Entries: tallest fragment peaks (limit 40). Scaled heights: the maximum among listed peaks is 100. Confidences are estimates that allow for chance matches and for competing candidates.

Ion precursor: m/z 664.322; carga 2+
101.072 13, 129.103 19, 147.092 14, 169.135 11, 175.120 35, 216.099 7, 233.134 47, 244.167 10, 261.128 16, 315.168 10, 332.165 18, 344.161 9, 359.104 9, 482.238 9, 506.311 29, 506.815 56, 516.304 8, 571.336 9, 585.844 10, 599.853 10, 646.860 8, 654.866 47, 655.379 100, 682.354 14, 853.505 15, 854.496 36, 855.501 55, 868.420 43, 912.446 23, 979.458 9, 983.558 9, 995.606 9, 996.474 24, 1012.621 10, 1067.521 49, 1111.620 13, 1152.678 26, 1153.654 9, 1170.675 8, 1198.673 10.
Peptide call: M[+15.9949]IAQGETVSYGR (confidence 0.99)
Calculated mass: 1326.6238 Da; Explained intensity: 32%; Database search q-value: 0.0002; Species: Acididesulfobacillus acetoxydans; Neutral mass: 1326.629 Da
Peak identities:
  175.12 y1
  482.24 y4
  682.35 y6
  868.42 y8
  996.47 y9
  1067.52 y10
  261.13 b2
  332.17 b3
  979.46 y9-17
  233.13 a2
  101.07 Q immonium

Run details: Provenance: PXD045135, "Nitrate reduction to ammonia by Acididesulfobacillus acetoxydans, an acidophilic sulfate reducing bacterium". Origin (species): Acididesulfobacillus acetoxydans. The sample: strain: DSM 29876; material: cells; medium: anoxic basal medium with glycerol and yeast extract; time: mid-exponential phase; treatment: nitrate as electron acceptor (20 mM nitrate). Digestion enzyme: trypsin. The mass spectrometer used was Orbitrap Exploris 480, with HCD as the fragmentation method.